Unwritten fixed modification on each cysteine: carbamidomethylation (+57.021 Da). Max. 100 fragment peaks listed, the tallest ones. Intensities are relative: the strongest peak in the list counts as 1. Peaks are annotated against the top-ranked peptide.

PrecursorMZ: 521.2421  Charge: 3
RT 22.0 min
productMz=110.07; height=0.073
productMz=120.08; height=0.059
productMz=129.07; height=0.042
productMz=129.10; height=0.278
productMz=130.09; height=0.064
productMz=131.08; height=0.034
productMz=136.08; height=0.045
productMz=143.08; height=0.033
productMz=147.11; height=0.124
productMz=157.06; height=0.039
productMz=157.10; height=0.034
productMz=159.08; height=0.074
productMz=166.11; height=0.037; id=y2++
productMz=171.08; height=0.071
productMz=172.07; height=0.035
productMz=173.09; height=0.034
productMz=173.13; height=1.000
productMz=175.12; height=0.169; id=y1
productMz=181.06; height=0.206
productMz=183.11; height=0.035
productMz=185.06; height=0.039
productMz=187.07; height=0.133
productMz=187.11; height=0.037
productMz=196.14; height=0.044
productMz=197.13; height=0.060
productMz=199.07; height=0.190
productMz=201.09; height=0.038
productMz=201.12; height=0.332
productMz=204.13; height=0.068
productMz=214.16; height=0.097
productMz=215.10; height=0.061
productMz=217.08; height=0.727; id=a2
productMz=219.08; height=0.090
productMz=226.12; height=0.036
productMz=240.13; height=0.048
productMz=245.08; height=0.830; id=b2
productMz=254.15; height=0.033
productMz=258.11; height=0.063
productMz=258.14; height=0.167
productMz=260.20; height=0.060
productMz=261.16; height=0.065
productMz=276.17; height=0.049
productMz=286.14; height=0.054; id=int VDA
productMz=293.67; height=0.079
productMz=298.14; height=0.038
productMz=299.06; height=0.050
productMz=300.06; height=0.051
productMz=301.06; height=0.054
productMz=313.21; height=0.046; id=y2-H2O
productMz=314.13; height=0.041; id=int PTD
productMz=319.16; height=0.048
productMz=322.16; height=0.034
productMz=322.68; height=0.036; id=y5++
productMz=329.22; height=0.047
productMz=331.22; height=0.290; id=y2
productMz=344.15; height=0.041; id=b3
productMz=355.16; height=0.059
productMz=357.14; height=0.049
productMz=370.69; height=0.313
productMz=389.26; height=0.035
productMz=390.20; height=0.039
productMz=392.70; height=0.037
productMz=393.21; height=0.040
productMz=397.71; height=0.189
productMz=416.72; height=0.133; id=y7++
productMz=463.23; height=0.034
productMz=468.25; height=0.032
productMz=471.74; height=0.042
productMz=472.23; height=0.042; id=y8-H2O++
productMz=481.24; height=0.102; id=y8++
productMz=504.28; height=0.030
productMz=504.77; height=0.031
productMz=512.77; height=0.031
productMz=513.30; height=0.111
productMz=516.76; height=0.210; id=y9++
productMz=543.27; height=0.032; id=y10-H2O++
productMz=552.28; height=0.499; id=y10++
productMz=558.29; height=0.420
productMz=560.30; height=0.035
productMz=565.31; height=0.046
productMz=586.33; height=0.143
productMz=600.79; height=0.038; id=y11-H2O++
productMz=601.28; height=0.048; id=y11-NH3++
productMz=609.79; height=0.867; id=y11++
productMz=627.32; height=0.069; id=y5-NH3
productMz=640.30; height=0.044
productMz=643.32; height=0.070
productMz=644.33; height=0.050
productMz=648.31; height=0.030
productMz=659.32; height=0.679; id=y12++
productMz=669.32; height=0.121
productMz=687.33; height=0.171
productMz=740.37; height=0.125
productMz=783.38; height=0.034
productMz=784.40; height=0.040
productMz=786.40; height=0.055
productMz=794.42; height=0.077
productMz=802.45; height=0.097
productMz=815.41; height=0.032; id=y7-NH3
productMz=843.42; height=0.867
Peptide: DEVDAAESTPTDRR
Est. probability: 99%
Could also be: -
Mods: none
Chemical formula: C61H100N20O28
Precursor mass error: +1.8 ppm
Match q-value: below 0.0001
Organism: Mus musculus
Stretches of unproven order: D1-E2, S8-T9, P10-D12

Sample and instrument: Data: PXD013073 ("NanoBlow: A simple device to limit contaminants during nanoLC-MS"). The sample was sourced from Mus musculus. The study tests a simple gas-curtain device (NanoBlow) that keeps contaminant ions out of the mass spectrometer inlet during nanoLC-MS. A mouse brain tryptic digest was injected repeatedly at two peptide loads to follow contaminant build-up and peptide identifications over many injections. Experimental condition: material: brain tryptic digest; dose: 100 ng peptide injected. Proteins were proteolysed with trypsin. Acquisition details: instrument Q Exactive, fragmentation HCD.